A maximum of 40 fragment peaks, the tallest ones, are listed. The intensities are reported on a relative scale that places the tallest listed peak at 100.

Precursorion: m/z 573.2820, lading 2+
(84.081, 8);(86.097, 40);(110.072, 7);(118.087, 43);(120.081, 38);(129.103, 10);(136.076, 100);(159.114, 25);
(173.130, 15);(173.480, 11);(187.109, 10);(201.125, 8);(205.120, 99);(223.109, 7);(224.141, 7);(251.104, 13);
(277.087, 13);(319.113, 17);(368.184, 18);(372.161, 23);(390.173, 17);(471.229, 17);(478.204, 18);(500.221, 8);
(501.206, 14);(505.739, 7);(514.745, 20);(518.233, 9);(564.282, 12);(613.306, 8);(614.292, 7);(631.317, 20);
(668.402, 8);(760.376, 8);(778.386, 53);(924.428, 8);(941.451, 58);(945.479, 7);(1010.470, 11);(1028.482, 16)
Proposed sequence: QLM(ox)ELFYSV
Probability: 0.99
Mods: oxidation on M3
Molecular formula: C53H80N10O16S
Calculated mass: 1144.5474 Da
Error: +1.7 ppm
Matched intensity: 79%
Bond coverage: 5 of 8
Protein: Reduced folate transporter (SLC19A1, P41440)
Residues: 120-128
Neutral mass: 1144.549 Da
Ion assignments: 86.097 (imm(L/I)), 118.087 (y(1)), 120.081 (imm(F)), 136.076 (imm(Y)), 187.109 (y(2)-18), 205.120 (y(2)), 223.109 (YS-28 internal), 224.141 (b(2)-18), 251.104 (YS internal), 277.087 (M(ox)E internal), 368.184 (y(3)), 372.161 (b(3)-17), 390.173 (LM(ox)E internal), 500.221 (b(4)-18), 501.206 (b(4)-17), 518.233 (b(4)), 564.282 (prec-18^2), 613.306 (b(5)-18), 614.292 (b(5)-17), 631.317 (b(5)), 760.376 (b(6)-18), 778.386 (b(6)), 924.428 (b(7)-17), 941.451 (b(7)), 1010.470 (b(8)-18), 1028.482 (b(8))

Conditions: The specimen is from Homo sapiens. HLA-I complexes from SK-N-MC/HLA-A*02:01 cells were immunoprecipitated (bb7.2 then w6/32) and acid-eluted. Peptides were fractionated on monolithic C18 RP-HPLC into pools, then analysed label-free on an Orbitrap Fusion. Sample details: run type: fraction series; strain: SK-N-MC expressing HLA-A*02:01; material: cells; health: Ewing sarcoma; treatment: interferon gamma; dose: 100 IU/mL; time: 24 h; extract: HLA class I peptides (bb7.2 immunoprecipitation); fraction: 1. Which protease was used? None; the peptides were measured undigested. Note that the data were acquired on Orbitrap Fusion with HCD fragmentation.